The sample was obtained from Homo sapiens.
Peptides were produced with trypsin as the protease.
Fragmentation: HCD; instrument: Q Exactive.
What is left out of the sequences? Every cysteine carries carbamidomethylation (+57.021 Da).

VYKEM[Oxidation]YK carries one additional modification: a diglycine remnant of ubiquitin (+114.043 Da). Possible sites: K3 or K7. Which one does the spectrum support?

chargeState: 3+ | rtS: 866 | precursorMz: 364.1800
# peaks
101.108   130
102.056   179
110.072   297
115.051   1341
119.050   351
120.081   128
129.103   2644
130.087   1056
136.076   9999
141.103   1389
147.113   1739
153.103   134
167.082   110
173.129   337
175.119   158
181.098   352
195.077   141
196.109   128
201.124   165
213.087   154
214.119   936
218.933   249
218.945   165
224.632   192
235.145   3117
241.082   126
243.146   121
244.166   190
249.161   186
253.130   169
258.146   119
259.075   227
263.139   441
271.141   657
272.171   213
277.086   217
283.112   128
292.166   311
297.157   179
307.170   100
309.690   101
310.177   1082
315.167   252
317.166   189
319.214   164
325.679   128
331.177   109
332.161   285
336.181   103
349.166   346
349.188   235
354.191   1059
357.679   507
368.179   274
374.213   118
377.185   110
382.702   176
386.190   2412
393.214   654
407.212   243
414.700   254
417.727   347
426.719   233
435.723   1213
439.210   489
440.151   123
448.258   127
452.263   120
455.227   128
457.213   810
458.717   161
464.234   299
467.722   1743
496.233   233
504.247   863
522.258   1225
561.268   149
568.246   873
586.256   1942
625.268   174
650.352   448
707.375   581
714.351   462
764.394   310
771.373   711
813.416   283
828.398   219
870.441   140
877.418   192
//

Site assignment: K3 (VYK[GG]EM[Oxidation]YK). A modification at K3 accounts for y1 at 147.113, y2 at 310.177 and y4 at 586.256, whereas one at K7 does not.

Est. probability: 99%
Identified fragments: imm. K (101.108), imm. E (102.056), y1-H2O (129.103), y1-NH3 (130.087), imm. Y (136.076), y1 (147.113), a2 (235.145), int. EM[Oxidation]-H2O (259.075), b2 (263.139), int. EM[Oxidation] (277.086), y2-H2O (292.166), y2 (310.177), y5-CH4SO++ (382.702), y3-CH4SO (393.214), y5++ (414.700), int. EM[Oxidation]Y (440.151), y3 (457.213), y6-CH4SO++ (464.234), y6++ (496.233), y4-CH4SO (522.258), y4-H2O (568.246), y4 (586.256), y5-CH4SO (764.394), y5 (828.398)